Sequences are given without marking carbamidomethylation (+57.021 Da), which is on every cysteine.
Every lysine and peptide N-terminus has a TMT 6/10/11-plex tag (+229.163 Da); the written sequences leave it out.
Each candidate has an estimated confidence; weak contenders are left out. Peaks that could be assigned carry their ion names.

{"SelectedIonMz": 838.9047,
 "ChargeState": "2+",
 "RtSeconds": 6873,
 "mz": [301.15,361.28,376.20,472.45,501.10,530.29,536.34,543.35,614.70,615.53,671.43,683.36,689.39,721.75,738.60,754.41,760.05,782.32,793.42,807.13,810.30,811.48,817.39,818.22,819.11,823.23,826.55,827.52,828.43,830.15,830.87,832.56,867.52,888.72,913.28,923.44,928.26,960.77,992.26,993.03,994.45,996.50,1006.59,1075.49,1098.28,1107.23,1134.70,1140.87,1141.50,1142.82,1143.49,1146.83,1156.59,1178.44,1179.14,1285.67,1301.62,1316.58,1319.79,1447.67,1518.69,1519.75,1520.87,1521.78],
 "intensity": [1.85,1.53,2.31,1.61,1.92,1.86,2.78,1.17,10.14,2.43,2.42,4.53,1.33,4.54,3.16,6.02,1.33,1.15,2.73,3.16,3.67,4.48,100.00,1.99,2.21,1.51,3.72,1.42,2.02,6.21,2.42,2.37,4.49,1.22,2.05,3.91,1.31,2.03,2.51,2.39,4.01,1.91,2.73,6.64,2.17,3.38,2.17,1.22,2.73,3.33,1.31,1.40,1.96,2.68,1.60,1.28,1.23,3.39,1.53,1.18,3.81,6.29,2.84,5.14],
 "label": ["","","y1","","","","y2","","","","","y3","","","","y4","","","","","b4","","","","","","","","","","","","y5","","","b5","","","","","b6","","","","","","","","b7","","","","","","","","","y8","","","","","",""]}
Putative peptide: MCCELAFCK
Confidence: 0.90
Alternatives: none close
Mods: only the fixed ones
Precursor mass error: -0.7 ppm
Matched intensity: 14%
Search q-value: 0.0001
Stretches of unproven order: C2-E4

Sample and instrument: In terms of species, the sample is from Homo sapiens. Enzyme used for proteolysis: trypsin. Note that the data were acquired on Orbitrap Fusion with CID fragmentation. Expect fragment mass errors of up to 0.5 m/z.